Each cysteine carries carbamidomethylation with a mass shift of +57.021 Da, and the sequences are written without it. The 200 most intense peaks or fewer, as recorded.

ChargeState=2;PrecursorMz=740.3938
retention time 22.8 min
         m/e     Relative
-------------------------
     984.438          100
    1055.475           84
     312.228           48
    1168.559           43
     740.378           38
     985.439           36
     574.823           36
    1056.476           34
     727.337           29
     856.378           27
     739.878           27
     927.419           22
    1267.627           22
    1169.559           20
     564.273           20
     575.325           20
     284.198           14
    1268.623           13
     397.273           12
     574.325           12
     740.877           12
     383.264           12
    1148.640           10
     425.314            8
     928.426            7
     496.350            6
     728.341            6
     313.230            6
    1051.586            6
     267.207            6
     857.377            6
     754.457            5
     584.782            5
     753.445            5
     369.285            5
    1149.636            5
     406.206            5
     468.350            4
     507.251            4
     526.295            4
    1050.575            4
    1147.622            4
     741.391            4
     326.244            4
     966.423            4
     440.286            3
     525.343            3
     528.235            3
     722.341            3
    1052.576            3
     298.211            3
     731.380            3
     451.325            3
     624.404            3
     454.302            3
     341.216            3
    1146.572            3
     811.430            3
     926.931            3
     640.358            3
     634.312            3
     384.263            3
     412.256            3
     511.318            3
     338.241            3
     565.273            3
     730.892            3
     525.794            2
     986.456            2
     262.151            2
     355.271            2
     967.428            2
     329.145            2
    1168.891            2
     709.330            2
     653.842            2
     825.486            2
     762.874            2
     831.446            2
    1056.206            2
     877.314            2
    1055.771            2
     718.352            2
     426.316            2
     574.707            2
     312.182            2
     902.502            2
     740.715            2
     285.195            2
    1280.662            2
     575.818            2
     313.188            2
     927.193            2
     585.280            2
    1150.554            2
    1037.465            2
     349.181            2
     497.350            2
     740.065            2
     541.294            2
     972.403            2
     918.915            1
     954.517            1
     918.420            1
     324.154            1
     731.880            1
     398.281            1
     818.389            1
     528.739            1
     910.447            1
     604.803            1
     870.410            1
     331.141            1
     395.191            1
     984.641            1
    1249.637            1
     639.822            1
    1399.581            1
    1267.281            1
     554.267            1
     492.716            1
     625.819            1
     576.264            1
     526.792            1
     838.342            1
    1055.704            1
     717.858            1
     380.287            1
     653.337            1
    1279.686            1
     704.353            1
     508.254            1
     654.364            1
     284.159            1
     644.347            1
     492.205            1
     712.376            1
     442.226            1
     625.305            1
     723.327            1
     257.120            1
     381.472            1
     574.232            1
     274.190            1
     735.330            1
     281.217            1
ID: LVVLAGAEYGTGSSR (99%)
Elemental formula: C64H106N18O22 | Mass error: +0.1 ppm | Cleavages seen: 12 of 14 | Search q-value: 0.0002 | Source protein: Aconitate hydratase (acnA, Q1DCK3) | Position in protein: 781-795 | Taxon: Myxococcus xanthus | Neutral mass: 1478.773 Da | Termini: one end was not made by the enzyme | Order not fixed by the main ion series: L1-V2, S14-R15
Explained peaks:
262.151: y2
349.181: y3
406.206: y4
507.251: y5
564.273: y6
727.337: y7
856.378: y8
927.419: y9
984.438: y10
1055.475: y11
528.235: y11²⁺
1168.559: y12
584.782: y12²⁺
1267.627: y13
634.312: y13²⁺
312.228: b3
425.314: b4
496.350: b5
624.404: b7
753.445: b8
709.330: y7-H2O
966.423: y10-H2O
1037.465: y11-H2O
1150.554: y12-H2O
576.264: y12-NH3²⁺
625.305: y13-H2O²⁺
468.350: a5
284.198: internal VLA
313.188: internal LAGA
329.145: internal AGAE
341.216: internal VLAG
383.264: internal VVLA
313.230: b3+i
426.316: b4+i
497.350: b5+i
508.254: y5+i
528.739: y11²⁺+i
565.273: y6+i
585.280: y12²⁺+i
728.341: y7+i
857.377: y8+i
928.426: y9+i
967.428: y10-H2O+i
985.439: y10+i
1169.559: y12+i
1268.623: y13+i

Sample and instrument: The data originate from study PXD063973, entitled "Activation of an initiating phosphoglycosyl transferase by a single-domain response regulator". Origin (species): Myxococcus xanthus DK 1622. Digestion was done with trypsin. MS2 spectra: HCD, acquired on Orbitrap Exploris 480.